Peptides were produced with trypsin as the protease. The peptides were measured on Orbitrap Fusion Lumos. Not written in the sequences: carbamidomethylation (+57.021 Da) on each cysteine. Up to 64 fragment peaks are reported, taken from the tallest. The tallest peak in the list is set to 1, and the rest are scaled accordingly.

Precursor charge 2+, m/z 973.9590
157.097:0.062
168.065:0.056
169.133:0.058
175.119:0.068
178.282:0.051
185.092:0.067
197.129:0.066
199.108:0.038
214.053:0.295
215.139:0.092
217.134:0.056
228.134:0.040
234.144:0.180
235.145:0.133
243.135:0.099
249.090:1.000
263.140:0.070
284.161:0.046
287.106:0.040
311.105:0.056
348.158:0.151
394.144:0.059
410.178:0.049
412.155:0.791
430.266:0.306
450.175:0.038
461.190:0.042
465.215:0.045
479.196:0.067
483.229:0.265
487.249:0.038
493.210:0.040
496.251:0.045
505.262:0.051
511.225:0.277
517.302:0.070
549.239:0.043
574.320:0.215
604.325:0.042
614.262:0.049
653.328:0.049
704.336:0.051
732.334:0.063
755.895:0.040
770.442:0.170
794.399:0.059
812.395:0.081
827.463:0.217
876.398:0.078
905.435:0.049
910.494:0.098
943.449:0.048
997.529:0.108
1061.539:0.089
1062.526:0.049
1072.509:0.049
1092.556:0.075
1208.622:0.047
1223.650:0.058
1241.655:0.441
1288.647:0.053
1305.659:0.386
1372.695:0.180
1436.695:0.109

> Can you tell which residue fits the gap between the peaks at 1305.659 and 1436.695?
The difference is 131.036, which corresponds to methionine (M), residue mass 131.040.

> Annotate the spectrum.
234.144 -> y2+ +SK, 430.266 -> y4+ +PV, 517.302 -> y5+ +S, 574.320 -> y6+ +G, 770.442 -> y8+ +PV, 827.463 -> y9+ +G, 1061.539 -> y11+ +SM[Oxidation], 1305.659 -> y13+ +PF, 653.328 -> y13++, 1436.695 -> y14+ +M, 249.090 -> b2+ +TM[Oxidation], 412.155 -> b3+ +Y, 511.225 -> b4+ +V, 997.529 -> y11-CH4SO+, 1241.655 -> y13-CH4SO+, 1288.647 -> y13-NH3+, 1372.695 -> y14-CH4SO+, 185.092 -> b2-CH4SO+, 348.158 -> b3-CH4SO+, 394.144 -> b3-H2O+, 493.210 -> b4-H2O+, 483.229 -> a4+, 157.097 -> internal-VG, 169.133 -> internal-PV-CO, 197.129 -> internal-PV, 235.145 -> internal-YV-CO, 263.140 -> internal-YV, 284.161 -> internal-SPV, 311.105 -> internal-M[Oxidation]Y, 410.178 -> internal-M[Oxidation]YV, 479.196 -> internal-PFSM[Oxidation]

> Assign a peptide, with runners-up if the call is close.
TM[Oxidation]YVMPFSM[Oxidation]GPVGSPVSK (0.99)

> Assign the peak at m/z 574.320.
Identity of m/z 574.320: y6+ - the last 6 residues (GSPVSK), charge 1+.

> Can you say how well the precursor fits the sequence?
The computed m/z is 973.9567; the error is therefore +2.4 ppm.